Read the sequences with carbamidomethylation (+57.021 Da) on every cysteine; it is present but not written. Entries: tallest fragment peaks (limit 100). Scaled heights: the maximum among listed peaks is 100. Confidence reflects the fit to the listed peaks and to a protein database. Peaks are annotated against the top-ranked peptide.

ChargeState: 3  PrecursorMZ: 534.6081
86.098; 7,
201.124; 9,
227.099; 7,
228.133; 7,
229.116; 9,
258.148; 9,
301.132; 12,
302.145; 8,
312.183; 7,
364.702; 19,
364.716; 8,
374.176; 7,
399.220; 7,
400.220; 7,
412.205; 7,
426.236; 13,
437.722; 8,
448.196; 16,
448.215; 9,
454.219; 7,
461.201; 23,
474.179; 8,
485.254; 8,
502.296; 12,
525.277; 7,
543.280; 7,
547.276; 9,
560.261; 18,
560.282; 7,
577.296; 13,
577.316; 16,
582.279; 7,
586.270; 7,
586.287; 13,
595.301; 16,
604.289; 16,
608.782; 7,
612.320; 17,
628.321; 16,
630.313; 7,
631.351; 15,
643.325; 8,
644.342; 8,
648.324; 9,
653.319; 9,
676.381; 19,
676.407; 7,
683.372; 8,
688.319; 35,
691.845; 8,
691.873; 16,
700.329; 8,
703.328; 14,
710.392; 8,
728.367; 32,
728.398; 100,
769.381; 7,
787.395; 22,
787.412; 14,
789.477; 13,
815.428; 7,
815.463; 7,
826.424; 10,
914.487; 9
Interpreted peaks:
228.133  AGV internal
258.148  y2-NH3
364.702  y7++
461.201  b4
502.296  y5
560.261  b5
631.351  y6
688.319  b6
710.392  y7-H2O
728.398  y7
769.381  b7-H2O
787.395  b7
815.428  y8
914.487  y9
Proposed peptide: SPFEVQVSPEAGVQK
Probability: 99%
Competing matches: none close
Modifications: none
Mass error: -4.5 ppm
Share of listed intensity explained: 36%
Bond coverage: 7 of 14
Species: Homo sapiens
Observed mass: 1600.802 Da
Order not fixed by the main ion series: S1-E4, A11-K15

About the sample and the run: This sample is of Homo sapiens origin. Peptides were produced with trypsin as the protease. Instrument = TripleTOF 5600.